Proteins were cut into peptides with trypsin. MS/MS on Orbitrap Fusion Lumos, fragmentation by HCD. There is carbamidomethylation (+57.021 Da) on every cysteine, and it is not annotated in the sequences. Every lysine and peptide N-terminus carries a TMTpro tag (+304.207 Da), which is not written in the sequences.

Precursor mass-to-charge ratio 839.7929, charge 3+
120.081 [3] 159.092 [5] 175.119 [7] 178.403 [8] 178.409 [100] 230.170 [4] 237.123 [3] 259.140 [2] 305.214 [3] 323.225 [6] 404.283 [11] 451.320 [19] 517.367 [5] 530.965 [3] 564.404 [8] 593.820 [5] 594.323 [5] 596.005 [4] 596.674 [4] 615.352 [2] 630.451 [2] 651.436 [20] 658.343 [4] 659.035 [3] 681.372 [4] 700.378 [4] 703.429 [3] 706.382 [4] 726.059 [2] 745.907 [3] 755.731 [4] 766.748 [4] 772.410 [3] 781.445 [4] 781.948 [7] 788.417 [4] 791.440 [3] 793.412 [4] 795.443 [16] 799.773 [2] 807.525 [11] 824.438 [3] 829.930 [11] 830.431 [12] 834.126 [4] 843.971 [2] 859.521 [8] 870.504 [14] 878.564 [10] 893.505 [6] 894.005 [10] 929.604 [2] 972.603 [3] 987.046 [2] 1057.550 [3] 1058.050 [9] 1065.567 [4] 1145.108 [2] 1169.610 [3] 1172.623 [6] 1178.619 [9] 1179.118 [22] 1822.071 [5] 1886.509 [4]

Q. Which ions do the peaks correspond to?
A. 175.119: y1 | 870.504: y8 | 593.820: y10^2+ | 658.343: y11^2+ | 829.930: y14^2+ | 1057.550: y18^2+ | 404.283: b1 | 517.367: b2 | 630.451: b3 | 859.521: b5 | 972.603: b6 | 824.438: b11^2+ | 259.140: y2-NH3 | 1169.610: y10-NH3 | 834.126: precursor-NH3^3+ | 305.214: whole tag | 594.323: y10^2+ isotope | 830.431: y14^2+ isotope

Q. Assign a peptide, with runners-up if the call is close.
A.
1. VILNDITEECRPPSSLITR, probability 0.99

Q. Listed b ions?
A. b1, b2, b3, b5, b6 and b11.

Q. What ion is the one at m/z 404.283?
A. The peak at m/z 404.283 is b1: the first residue (V), charge 1+.